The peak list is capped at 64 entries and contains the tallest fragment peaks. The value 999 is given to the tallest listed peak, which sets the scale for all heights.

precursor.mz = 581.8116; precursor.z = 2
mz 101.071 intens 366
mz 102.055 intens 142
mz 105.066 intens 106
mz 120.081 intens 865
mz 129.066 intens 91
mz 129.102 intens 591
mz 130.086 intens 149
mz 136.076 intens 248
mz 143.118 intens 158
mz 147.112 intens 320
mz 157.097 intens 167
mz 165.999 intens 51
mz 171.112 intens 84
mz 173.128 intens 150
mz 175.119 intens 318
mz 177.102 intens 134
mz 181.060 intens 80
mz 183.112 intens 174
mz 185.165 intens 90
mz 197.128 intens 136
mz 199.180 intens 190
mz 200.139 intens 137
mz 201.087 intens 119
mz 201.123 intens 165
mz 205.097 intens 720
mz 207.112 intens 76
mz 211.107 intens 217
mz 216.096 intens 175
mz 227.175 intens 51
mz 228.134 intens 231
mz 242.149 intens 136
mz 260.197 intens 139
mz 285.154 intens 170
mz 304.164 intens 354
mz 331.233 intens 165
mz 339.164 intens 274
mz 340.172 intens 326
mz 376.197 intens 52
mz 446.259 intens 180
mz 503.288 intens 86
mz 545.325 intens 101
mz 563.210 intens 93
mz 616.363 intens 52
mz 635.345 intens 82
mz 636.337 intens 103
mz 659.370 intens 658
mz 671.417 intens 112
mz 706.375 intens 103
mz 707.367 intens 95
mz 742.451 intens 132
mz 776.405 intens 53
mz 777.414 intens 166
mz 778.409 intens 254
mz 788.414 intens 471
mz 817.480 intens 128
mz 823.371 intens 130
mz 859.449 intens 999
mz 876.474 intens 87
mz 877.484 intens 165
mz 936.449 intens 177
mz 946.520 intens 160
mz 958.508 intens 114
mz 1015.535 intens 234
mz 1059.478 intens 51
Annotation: 147.112 y1; 260.197 y2; 331.233 y3; 446.259 y4; 545.325 y5; 659.370 y7; 788.414 y8; 859.449 y9; 1015.535 y11; 205.097 b2; 304.164 b3; 129.102 y1-H2O; 130.086 y1-NH3; 177.102 a2; 143.118 int(VA-CO); 157.097 int(GV); 171.112 int(VA); 201.087 int(AE); 228.134 int(GVA); 102.055 E immonium; 120.081 F immonium
Call: FGVAEGGVDALK (prob. 0.99)
Elemental formula: C52H83N13O17
Calculated monoisotopic mass: 1161.6030 Da
Cleavages seen: 10 of 11
From protein: Trigger factor (tig, Q9KQS5)
Protein's organism: Vibrio cholerae
Order taken from the database: none

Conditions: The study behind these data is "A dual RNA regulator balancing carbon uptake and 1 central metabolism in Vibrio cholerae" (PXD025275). The sample derives from Vibrio cholerae O1 biovar El Tor str. N16961. Sample details: material: cell lysate immunoprecipitate; genotype: wild type with empty vector control; treatment: anti-FLAG pull-down; medium: LB; time: mid-log phase. Enzyme used for proteolysis: trypsin. Mass spectrometer: Q Exactive Plus. Fragmentation method: HCD.